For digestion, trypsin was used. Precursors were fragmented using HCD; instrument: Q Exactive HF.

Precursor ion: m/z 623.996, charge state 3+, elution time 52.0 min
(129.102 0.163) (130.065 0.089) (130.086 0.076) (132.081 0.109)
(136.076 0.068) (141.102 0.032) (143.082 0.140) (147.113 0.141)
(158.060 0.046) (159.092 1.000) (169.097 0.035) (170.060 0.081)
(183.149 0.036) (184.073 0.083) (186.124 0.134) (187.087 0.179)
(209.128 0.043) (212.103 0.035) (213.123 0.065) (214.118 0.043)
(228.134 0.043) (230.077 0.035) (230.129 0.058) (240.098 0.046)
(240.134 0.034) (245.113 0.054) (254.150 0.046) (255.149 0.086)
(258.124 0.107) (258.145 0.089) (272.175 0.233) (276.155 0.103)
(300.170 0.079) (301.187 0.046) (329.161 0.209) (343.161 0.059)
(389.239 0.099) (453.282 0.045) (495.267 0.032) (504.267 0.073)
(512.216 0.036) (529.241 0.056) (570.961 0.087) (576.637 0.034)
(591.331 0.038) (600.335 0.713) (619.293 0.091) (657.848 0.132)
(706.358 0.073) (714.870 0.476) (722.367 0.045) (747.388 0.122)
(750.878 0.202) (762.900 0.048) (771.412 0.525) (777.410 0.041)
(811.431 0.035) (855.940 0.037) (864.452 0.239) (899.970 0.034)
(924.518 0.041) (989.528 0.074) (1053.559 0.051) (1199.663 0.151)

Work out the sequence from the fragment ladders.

Precursor: m/z 623.996; charge: 3+; neutral mass: 1868.966 Da.

The y series is read from the C-terminus and starts from water plus a proton (19.018):
y1 147.113: +128.095 = K
y2 276.155: +129.042 = E
y3 389.239: +113.084 = L/I
y4 504.267: +115.028 = D
y5 619.293: +115.026 = D
y6 747.388: +128.095 = K
y(n) 989.528: +242.140 = a gap that could be E + L/I, or K + N
y(n) 1199.663: +210.135 = a gap that could be L/I + P
The last y ion falls 670.31 short of MH+, which corresponds to a stretch that the mass alone does not identify

Take a proton (1.007) as the start and read the b series from the N-terminus:
b2 143.082: +142.075 = tentatively A + A
b3 329.161: +186.079 = W

Across the two ladders, b 329.161 to the complement of y 1199.663: 342.16 = a stretch that the mass alone does not identify

So far the sequence reads <142.075>W<342.16><210.135><242.140>KDDLEK, with masses in place of the unread parts. L is written for L/I.

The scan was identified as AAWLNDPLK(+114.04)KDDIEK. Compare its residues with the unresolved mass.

Gap 142.075 -> AA (142.074)
Gap 342.16 -> LND (342.154)
Gap 210.135 -> PL (210.137)
Gap 242.140 -> K(+114.04) (242.138)
Its calculated mass is 1868.963 Da, and the precursor gives 1868.966.

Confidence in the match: 0.98
Peaks accounted for: {"y1": 147.113, "y2": 276.155, "y3": 389.239, "y4": 504.267, "y5": 619.293, "y6": 747.388, "y7": 989.528, "y7²⁺": 495.267, "y9": 1199.663, "y9²⁺": 600.335, "y10²⁺": 657.848, "y11²⁺": 714.870, "y12²⁺": 771.412, "y13²⁺": 864.452, "y13³⁺": 576.637, "y14²⁺": 899.970, "b2": 143.082, "b3": 329.161, "y1-H2O": 129.102, "y1-NH3": 130.086, "y2-H2O": 258.145, "y9-H2O²⁺": 591.331, "y11-NH3²⁺": 706.358, "y12-NH3²⁺": 762.900, "y13-NH3²⁺": 855.940, "int(LN)": 228.134, "int(ND)": 230.077, "int(AW-CO)": 230.129, "int(AW)": 258.124, "int(WL-CO)": 272.175, "int(WL)": 300.170, "int(LND)": 343.161, "int(PLK(+114.04))": 453.282, "int(WLND)": 529.241, "int(PLK(+114.04)KDD)": 811.431, "imm W": 159.092}